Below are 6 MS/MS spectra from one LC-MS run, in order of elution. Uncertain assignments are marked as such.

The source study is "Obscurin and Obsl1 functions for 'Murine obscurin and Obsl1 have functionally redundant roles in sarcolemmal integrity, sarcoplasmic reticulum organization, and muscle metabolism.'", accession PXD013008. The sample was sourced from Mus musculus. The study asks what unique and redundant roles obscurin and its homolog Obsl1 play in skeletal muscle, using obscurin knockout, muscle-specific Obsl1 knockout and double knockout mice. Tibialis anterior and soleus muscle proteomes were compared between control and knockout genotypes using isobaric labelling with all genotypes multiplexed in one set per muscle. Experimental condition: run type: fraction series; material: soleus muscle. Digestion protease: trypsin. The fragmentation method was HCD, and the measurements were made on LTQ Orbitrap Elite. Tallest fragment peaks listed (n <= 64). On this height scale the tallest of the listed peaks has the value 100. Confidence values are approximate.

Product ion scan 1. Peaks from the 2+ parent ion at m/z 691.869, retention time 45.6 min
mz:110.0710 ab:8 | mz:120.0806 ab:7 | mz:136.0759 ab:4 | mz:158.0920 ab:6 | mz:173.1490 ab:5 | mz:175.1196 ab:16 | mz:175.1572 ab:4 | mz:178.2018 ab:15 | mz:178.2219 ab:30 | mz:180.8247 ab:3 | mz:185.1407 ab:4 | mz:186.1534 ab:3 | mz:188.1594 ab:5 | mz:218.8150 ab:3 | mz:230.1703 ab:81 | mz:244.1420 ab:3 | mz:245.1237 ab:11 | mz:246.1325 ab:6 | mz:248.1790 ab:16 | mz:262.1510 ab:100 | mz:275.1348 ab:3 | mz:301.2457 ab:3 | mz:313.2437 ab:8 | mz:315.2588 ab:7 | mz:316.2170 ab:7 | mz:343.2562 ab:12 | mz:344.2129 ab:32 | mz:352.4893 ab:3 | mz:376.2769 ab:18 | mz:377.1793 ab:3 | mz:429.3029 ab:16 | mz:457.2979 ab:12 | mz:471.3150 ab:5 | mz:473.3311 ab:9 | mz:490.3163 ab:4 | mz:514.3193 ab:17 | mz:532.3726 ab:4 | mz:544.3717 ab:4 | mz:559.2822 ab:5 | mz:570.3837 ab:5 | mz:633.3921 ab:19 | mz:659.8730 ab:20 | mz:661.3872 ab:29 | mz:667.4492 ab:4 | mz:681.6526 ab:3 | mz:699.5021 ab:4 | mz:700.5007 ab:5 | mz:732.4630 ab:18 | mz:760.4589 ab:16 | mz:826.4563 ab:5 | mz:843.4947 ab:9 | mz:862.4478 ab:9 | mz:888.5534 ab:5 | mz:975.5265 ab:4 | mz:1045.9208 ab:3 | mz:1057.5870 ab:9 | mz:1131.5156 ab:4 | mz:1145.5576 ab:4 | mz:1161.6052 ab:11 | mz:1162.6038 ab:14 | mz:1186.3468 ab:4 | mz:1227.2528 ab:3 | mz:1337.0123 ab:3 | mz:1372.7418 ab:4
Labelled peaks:
ion	m/z
y1	175.1196
y2	262.1510
y3	377.1793
b1	344.2129
b2	457.2979
b3	514.3193
b4	661.3872
b5	760.4589
y1-17	158.0920
y2-18	244.1420
y2-17	245.1237
y5-64	559.2822
y8-64	862.4478
y9-64	975.5265
b6-64	843.4947
b8-64	1057.5870
a1	316.2170
a2	429.3029
a4	633.3921
a5	732.4630
prec-64^2	659.8730
imm. F	120.0806
cleaved tag	230.1703
Interpretation: (tmt)-NIGFVM(ox)VDSR (99%)
Monoisotopic mass: 1381.7227 Da | Organism: Mus musculus

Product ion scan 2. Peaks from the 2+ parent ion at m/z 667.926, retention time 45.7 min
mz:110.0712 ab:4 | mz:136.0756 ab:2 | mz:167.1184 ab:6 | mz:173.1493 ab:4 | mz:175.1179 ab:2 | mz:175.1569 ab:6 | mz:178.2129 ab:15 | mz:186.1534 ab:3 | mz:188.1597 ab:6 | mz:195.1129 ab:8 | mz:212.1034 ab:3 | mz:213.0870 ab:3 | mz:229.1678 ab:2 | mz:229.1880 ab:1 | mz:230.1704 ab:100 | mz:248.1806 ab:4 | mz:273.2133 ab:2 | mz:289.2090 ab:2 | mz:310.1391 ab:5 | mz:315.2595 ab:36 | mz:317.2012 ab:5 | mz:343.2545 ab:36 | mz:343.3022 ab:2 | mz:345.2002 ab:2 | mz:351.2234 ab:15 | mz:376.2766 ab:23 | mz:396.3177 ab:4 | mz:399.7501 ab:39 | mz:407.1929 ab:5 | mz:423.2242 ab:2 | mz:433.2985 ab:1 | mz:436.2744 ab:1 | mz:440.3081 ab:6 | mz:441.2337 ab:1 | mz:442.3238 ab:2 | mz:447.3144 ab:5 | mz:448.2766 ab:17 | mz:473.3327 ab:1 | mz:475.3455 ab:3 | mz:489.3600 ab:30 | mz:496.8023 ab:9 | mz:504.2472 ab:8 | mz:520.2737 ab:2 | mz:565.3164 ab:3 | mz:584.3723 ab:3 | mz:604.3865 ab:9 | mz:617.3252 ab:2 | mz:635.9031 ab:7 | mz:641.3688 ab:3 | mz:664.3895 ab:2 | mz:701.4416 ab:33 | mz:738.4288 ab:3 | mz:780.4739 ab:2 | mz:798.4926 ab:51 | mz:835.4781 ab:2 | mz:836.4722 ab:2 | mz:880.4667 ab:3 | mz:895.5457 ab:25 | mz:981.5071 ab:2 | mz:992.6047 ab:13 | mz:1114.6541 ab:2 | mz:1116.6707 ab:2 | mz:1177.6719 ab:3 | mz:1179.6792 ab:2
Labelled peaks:
ion	m/z
y1	376.2766
y2	489.3600
y3	604.3865
y4	701.4416
y4^2	351.2234
y5	798.4926
y5^2	399.7501
y6	895.5457
y6^2	448.2766
y7	992.6047
y7^2	496.8023
b1	343.2545
b2	440.3081
a1	315.2595
internal PP-28	167.1184
internal PP	195.1129
internal PD	213.0870
internal PPD	310.1391
internal PPPD	407.1929
internal PPDI	423.2242
internal PPPPD	504.2472
internal PPPDI	520.2737
internal PPPPDI	617.3252
cleaved tag	230.1704
Interpretation: (tmt)-LPPPPDIK(tmt) (95%)
Monoisotopic mass: 1333.8375 Da | Organism: Mus musculus

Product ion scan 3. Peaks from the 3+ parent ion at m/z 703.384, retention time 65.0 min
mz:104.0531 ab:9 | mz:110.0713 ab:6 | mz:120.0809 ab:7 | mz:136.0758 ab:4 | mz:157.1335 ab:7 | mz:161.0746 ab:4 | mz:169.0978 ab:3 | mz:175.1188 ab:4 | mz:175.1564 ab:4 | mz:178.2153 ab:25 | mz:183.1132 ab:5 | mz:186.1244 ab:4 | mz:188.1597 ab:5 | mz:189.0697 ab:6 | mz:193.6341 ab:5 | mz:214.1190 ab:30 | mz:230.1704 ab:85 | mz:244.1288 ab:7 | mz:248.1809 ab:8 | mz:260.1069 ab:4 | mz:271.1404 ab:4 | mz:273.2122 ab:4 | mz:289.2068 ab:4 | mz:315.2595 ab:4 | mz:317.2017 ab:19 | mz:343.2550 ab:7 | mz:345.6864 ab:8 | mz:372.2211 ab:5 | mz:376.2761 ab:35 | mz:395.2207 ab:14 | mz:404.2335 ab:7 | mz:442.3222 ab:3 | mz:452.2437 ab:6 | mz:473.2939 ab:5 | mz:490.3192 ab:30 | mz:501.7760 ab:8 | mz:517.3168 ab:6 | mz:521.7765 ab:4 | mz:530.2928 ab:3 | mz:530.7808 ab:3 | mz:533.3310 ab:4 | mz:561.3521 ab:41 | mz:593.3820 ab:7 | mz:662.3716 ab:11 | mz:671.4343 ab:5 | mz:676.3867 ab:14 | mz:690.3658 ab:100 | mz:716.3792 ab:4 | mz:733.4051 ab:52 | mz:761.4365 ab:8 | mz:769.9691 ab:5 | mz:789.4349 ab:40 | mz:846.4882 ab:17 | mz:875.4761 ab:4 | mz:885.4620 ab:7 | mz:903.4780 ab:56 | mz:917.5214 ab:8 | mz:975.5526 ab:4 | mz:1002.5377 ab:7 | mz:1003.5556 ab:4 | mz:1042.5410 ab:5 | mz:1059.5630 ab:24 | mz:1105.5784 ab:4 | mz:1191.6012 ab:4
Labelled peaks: no ion series assigned
Interpretation: no reliable match
Seems to contain ions of: (tmt)-SPFEVNVGMALGDANK(tmt)/3 at m/z 703.05, with y1 376.2761, y2 490.3192, y3 561.3521, y4 676.3867, b4 690.3658, y5 733.4051, b5 789.4349, y6 846.4882, b6 903.4780, y7 917.5214, b8 1059.5630

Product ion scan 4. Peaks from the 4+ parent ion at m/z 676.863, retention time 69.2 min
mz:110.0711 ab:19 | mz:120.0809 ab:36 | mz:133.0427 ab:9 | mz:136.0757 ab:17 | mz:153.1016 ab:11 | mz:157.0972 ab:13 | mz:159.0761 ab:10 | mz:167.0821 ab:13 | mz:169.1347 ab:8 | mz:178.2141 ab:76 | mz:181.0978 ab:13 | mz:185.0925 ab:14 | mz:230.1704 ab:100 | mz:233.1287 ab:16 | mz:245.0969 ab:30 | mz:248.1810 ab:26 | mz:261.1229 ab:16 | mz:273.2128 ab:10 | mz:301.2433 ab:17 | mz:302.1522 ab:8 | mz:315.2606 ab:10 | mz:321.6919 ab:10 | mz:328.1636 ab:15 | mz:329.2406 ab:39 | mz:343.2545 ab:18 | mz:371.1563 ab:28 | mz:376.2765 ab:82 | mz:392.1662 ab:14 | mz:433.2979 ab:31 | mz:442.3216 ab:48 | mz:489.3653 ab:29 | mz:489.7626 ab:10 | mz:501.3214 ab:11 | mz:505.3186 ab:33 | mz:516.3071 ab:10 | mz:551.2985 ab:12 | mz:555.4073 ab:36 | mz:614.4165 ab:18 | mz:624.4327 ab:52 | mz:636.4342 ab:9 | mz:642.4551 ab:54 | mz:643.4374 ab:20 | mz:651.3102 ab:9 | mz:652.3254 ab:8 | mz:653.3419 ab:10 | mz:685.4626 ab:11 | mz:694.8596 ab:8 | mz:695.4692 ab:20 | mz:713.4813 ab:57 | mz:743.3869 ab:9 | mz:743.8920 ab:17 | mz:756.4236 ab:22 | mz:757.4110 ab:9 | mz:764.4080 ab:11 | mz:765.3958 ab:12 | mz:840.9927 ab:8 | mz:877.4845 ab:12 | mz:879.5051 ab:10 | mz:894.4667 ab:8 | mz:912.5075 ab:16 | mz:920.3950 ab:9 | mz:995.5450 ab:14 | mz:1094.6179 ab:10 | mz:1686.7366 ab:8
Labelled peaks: no ion series assigned
Interpretation: unassigned

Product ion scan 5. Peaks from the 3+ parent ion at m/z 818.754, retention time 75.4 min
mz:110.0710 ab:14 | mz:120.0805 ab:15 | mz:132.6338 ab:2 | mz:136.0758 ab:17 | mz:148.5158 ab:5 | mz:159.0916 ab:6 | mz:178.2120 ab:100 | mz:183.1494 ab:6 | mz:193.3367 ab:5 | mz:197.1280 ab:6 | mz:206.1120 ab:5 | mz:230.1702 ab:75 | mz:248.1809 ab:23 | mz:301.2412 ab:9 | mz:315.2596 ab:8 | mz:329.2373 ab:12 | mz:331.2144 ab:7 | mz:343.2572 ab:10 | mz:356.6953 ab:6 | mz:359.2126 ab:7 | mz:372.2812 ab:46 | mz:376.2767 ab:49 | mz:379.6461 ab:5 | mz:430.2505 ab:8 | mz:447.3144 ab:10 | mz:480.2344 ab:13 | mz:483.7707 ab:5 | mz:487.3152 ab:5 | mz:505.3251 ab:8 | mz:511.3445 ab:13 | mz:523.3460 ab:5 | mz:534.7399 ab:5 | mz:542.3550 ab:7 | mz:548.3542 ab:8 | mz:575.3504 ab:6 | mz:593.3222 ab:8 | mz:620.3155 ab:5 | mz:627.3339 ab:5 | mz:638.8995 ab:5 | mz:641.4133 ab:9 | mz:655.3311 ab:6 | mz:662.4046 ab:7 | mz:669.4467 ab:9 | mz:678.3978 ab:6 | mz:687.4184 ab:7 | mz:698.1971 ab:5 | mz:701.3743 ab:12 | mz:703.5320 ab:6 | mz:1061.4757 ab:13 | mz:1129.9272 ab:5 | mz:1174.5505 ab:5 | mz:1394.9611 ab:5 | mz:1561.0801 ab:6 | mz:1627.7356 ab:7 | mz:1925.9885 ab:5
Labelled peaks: no ion series assigned
Interpretation: no reliable match

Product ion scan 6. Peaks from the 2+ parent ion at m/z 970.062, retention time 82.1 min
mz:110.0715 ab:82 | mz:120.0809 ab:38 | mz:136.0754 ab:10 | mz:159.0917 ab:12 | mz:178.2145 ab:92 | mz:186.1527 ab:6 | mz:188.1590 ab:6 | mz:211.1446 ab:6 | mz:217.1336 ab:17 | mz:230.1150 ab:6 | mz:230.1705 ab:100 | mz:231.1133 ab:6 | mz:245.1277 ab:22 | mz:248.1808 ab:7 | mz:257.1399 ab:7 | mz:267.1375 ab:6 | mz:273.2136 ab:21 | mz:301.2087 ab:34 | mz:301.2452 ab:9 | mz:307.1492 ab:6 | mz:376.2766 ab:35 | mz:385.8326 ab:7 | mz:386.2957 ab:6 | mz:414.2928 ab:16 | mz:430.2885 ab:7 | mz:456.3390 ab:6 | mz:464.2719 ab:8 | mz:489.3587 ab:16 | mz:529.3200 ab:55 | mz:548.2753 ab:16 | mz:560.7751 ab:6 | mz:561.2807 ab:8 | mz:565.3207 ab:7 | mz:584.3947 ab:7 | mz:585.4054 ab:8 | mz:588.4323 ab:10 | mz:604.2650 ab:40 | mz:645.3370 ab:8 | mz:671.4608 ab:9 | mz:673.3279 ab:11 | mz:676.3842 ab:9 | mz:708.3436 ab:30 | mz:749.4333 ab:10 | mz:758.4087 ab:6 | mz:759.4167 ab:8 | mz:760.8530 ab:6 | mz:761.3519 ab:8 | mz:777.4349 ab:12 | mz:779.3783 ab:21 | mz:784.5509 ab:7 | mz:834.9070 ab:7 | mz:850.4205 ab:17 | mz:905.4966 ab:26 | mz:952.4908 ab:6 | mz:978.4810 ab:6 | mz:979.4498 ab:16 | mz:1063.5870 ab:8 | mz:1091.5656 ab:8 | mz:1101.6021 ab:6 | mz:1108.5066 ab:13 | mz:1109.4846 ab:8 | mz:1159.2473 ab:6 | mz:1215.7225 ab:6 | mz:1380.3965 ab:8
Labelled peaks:
ion	m/z
y1	376.2766
y2	489.3587
y3	588.4323
b1	301.2087
b2	414.2928
b3	529.3200
b4	676.3842
b5	777.4349
b6	905.4966
b7	1091.5656
y5-64	784.5509
b5-18	759.4167
a1	273.2136
a2	386.2957
a7	1063.5870
imm. F	120.0809
imm. W	159.0917
cleaved tag	230.1705
Interpretation: (tmt)-ALDFTQWLM(ox)VLK(tmt) (99%)
Monoisotopic mass: 1938.1054 Da | Organism: Mus musculus